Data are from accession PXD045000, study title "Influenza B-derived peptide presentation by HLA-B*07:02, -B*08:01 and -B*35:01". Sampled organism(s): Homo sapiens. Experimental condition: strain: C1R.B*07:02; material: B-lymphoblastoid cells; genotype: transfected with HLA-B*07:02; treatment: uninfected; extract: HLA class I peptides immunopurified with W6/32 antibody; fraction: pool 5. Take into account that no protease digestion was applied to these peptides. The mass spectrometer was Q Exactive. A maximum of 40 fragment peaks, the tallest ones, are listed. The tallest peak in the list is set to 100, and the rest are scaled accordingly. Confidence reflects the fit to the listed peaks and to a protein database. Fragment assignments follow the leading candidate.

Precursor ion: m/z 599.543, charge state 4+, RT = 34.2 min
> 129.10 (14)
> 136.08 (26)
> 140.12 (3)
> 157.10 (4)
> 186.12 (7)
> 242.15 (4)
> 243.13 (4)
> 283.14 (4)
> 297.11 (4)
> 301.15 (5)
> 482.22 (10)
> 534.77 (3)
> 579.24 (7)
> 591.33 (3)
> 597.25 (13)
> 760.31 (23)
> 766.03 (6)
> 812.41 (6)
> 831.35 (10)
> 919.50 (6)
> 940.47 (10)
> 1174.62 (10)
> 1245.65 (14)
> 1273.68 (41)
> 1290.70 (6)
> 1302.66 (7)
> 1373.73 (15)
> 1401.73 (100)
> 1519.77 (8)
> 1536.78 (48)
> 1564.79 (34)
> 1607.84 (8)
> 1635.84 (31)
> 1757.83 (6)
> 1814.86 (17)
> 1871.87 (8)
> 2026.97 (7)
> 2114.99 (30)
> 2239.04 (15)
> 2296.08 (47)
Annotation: [(129.10, "a2"), (136.08, "imm. Y"), (157.10, "b2"), (186.12, "internal GK"), (283.14, "b6-NH3^2+"), (297.11, "y2"), (301.15, "internal DGK"), (482.22, "y4"), (579.24, "y5-H2O"), (597.25, "y5"), (760.31, "y6"), (766.03, "y20^3+"), (831.35, "y7"), (1273.68, "b12"), (1373.73, "a13"), (1401.73, "b13"), (1564.79, "b14"), (1607.84, "a15"), (1635.84, "b15"), (2026.97, "y17"), (2239.04, "y19"), (2296.08, "y20")]
Interpretation: VGPDGRLLRGHDQYAYDGKDY
Confidence in the match: high, 99%
Mods: none | Formula: C105H155N31O34 | Monoisotopic mass: 2394.1353 Da | Intensity explained: 69% | Bond coverage: 10 of 20 | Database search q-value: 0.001 | Organism: Homo sapiens | Order not fixed by the main ion series: P3-D4, G5-D12, G18-K19, D20-Y21